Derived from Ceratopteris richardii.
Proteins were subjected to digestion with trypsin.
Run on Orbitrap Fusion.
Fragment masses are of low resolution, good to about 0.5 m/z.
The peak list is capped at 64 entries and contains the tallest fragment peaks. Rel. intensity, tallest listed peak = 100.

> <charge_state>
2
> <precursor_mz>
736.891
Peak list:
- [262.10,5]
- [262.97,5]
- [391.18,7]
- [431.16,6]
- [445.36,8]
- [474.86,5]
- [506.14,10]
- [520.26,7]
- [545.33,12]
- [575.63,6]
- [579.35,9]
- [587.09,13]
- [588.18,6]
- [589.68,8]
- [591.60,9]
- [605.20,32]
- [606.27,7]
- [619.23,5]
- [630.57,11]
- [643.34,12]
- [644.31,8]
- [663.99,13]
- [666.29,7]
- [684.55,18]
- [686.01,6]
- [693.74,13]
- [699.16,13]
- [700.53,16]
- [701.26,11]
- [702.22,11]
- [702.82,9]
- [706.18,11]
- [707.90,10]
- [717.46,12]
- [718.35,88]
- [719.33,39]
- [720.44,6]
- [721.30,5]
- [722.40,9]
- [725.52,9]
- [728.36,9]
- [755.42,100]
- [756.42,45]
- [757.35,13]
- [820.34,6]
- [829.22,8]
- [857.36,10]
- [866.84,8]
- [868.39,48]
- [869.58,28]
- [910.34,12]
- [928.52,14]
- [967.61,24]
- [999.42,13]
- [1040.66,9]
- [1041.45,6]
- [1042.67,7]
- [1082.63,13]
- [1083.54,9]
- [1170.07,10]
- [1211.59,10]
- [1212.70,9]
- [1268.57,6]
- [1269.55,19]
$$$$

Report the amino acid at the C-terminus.
Arginine, symbol R.

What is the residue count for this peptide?
Peptide length = 12 residues.

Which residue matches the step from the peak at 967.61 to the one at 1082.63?
They sit 115.02 apart, and that matches aspartate (D) (residue mass 115.03).

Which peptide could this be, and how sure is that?
NFEDVLPILEQR
Confidence: 99%

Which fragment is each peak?
  755.42 y6
  718.35 b6
  868.39 y7
  756.42 y6 isotope
  719.33 b6 isotope
  605.20 b5
  869.58 y7 isotope
  967.61 y8
  928.52 b8
  1082.63 y9
  545.33 y4
  701.26 b6-NH3
  1211.59 y10
  506.14 b4
  1083.54 y9 isotope
  1212.70 y10 isotope
  391.18 b3
  262.10 b2

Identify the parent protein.
Uncharacterized protein (KP509_37G060700, A0A8T2Q9V6), residues 538 to 549.

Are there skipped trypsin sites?
No.

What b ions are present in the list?
b2, b3, b4, b5, b6 and b8.

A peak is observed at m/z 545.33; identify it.
The peak at m/z 545.33 is assigned to y4, which represents the last 4 residues (LEQR), charge 1+.